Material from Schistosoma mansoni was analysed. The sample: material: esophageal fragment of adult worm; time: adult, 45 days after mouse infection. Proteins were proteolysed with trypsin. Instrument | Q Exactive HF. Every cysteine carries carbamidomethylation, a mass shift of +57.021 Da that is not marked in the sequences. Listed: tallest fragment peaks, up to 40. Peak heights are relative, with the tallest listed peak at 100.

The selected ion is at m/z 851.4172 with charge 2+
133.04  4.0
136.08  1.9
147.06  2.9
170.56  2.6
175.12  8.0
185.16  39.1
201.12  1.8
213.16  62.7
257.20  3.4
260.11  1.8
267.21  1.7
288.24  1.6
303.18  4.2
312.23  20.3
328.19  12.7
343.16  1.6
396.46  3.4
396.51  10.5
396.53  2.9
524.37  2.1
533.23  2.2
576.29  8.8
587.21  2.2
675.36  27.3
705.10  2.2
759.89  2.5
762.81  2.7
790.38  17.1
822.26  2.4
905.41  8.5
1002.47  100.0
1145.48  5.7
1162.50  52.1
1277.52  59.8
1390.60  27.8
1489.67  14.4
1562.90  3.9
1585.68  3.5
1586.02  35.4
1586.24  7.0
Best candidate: VIVLDCPDDVCIQR [99%]
Formula: C71H120N20O24S2; Monoisotopic mass: 1700.8226 Da; Precursor neutral mass: 1700.820 Da; Specificity: one end was not made by the enzyme; Residues whose order the peaks leave open: V1-I2, C11-I12
Annotated peaks: y1 = 175.12, y2 = 303.18, y4 = 576.29, y5 = 675.36, y6 = 790.38, y7 = 905.41, y8 = 1002.47, y9 = 1162.50, y10 = 1277.52, y11 = 1390.60, y12 = 1489.67, b2 = 213.16, b3 = 312.23, y9-NH3 = 1145.48, a2 = 185.16, int. VC = 260.11, int. VLD = 328.19, int. PDDVC = 587.21, imm. C(cam) = 133.04